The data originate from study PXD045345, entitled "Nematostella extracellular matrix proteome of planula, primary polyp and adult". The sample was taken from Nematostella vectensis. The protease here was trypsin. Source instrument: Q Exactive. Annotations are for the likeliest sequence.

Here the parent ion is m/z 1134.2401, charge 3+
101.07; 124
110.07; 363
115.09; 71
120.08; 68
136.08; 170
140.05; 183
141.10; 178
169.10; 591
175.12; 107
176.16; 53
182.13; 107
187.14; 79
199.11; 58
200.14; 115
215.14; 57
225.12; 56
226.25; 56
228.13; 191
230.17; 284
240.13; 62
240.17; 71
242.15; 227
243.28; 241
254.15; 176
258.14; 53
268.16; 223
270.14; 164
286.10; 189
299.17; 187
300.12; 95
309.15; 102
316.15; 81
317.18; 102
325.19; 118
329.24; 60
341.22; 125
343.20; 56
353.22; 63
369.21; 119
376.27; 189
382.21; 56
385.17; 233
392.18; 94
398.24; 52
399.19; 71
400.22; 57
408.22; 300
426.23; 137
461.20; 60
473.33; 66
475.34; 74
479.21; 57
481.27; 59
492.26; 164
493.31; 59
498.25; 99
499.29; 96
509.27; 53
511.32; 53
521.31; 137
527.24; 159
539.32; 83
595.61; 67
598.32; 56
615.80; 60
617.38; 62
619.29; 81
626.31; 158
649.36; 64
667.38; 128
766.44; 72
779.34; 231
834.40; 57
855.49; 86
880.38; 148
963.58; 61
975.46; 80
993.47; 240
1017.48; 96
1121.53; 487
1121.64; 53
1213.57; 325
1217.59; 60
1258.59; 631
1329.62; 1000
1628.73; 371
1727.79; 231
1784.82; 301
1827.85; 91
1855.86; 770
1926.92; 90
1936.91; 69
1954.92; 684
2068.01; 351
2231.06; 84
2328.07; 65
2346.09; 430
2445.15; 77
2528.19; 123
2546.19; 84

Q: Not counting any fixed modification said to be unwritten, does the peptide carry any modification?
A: Yes, it bears a TMT 6/10/11-plex tag on the N-terminus.

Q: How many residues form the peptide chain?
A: 31 residues long.

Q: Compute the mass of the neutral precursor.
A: The neutral mass is 3399.698 Da, from (m/z − 1.00728) × 3.

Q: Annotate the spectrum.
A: 317.18 y3 +QVA, 855.49 y9, 492.26 b2 +[+229.1629]-FD, 779.34 b5 +DGD, 880.38 b6 +T, 993.47 b7 +I, 1121.53 b8 +Q, 1258.59 b9 +H, 1329.62 b10 +A, 1628.73 b13 +PSD, 1727.79 b14 +V, 1784.82 b15 +G, 1855.86 b16 +A, 1954.92 b17 +V, 2068.01 b18 +I, 2231.06 b19 +Y, 2346.09 b20 +D, 2445.15 b21 +V, 2546.19 b22 +T, 299.17 y3-18, 975.46 b7-18, 1936.91 b17-18, 2328.07 b20-18, 2528.19 b22-18, 1827.85 a16, 1926.92 a17, 141.10 int AP-28, 169.10 int AP, 187.14 int TI-28, 199.11 int TP, 200.14 int QV-28, 215.14 int TI, 228.13 int QV, 240.13 int VGT-18, 242.15 int IQ, 258.14 int VGT, 268.16 int PAV, 270.14 int TPA, 300.12 int PSD, 316.15 int DVT, 325.19 int PAVG, 341.22 int IQV, 343.20 int TIQ, 369.21 int VTPA, 392.18 int IYD, 399.19 int PSDV, 400.22 int GTIQ, 426.23 int PAVGT, 479.21 int YDVT, 527.24 int PSDVGA, 539.32 int PAVGTI, 101.07 immonium Q, 110.07 immonium H, 120.08 immonium F, 136.08 immonium Y, 230.17 intact tag

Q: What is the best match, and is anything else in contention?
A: [+229.1629]-FDDGDTIQHAPSDVGAVIYDVTPAVGTIQVA (confident)

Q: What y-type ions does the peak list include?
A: y3 and y9.

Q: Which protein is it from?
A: Tudor domain-containing protein (NEMVEDRAFT_v1g248415, A7T0X8), residues 206 to 236.

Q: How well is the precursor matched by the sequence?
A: The computed m/z is 1134.2418; the error is therefore -1.5 ppm.

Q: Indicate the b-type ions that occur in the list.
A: b2, b5, b6, b7, b8, b9, b10, b13, b14, b15, b16, b17, b18, b19, b20, b21 and b22.